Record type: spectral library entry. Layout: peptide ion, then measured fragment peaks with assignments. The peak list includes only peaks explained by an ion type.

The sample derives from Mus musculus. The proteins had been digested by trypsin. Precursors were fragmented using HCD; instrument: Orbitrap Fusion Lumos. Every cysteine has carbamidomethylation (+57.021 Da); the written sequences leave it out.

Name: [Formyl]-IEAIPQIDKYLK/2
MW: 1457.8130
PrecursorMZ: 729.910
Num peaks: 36
129.101 35 y1-H2O
130.085 11 y1-NH3
136.075 19 imm. Y
142.085 14 b1
147.112 22 y1
198.123 11 internal PQ-CO
201.086 13 internal EA
226.117 68 internal PQ
243.132 42 a2
260.195 21 y2
271.127 597 b2
314.169 68 a3
324.154 17 b3-H2O
339.201 47 internal IPQ
342.164 677 b3
423.258 24 y3
454.228 47 internal PQID
455.247 33 b4
485.271 16 internal QIDK
493.784 13 y8-H2O^2
502.790 256 y8^2
520.274 15 internal IDKY
551.353 57 y4
559.333 19 y9^2
582.322 79 internal PQIDK
666.378 44 y5
745.384 102 internal PQIDKY
779.462 50 y6
890.492 19 y7-NH3
907.520 37 y7
986.559 32 y8-H2O
1004.571 999 y8
1117.655 43 y9
1188.693 25 y10
1199.622 11 b10
1312.695 10 b11
Est. probability: 0.85